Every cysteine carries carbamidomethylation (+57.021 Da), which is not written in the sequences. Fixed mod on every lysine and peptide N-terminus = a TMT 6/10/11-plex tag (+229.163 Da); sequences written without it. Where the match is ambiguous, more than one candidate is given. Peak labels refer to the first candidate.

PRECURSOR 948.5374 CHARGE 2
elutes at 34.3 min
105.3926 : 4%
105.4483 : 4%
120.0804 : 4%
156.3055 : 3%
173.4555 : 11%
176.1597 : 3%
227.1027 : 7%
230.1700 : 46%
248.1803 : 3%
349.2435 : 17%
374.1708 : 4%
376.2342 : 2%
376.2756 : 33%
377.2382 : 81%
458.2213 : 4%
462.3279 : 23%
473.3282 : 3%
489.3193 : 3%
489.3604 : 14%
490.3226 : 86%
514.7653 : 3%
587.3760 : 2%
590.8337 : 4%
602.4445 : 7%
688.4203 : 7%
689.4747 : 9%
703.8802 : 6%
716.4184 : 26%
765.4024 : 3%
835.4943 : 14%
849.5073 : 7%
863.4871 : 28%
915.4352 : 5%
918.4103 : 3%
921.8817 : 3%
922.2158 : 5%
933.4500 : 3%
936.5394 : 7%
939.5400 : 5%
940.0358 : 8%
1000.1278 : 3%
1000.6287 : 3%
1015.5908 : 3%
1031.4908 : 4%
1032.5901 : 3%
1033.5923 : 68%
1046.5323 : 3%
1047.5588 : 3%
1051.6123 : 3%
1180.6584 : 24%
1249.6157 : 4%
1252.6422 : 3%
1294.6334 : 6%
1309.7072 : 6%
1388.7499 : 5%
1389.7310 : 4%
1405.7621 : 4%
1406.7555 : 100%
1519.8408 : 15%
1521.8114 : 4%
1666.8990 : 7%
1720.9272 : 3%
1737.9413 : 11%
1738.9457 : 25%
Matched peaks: immonium F 120.0804, int PE 227.1027, intact tag 230.1700, a1+ 349.2435, int PEF 374.1708, y1+ 376.2756, b1+ 377.2382, a2+ 462.3279, y2+ 489.3604, b2+ 490.3226, b3+ 587.3760, y8++ 590.8337, y3+ 602.4445, a4+ 688.4203, y4+ 689.4747, y10++ 703.8802, b4+ 716.4184, a5+ 835.4943, y5+ 849.5073, b5+ 863.4871, y6+ 936.5394, parent-H2O++ 939.5400, parent-H2O++ isotope 940.0358, y7+ 1033.5923, y8+ 1180.6584, b9+ 1294.6334, y9+ 1309.7072, y10-H2O+ 1388.7499, y10+ 1406.7555, y11+ 1519.8408
Sequence: FLPEFPSCSLLK (99%)
Molecular formula: C84[13C]8H144N16[15N]2O22S | Theoretical neutral mass: 1895.0632 Da | Mass error: -1.6 ppm | Intensity explained: 81% | Cleavages seen: 11 of 11 | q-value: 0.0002 | From protein: Leucine-rich repeat-containing protein 40 (LRRC40, Q9H9A6) | Position in protein: 257-268 | Observed mass: 1895.060 Da

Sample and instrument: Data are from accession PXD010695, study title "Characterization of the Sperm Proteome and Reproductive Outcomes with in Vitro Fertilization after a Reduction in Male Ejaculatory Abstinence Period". Derived from Homo sapiens. Conditions of this sample: material: sperm from semen; clinical group: normal. Proteolysis: trypsin. Fragmentation was carried out by HCD, with Orbitrap Fusion as the instrument.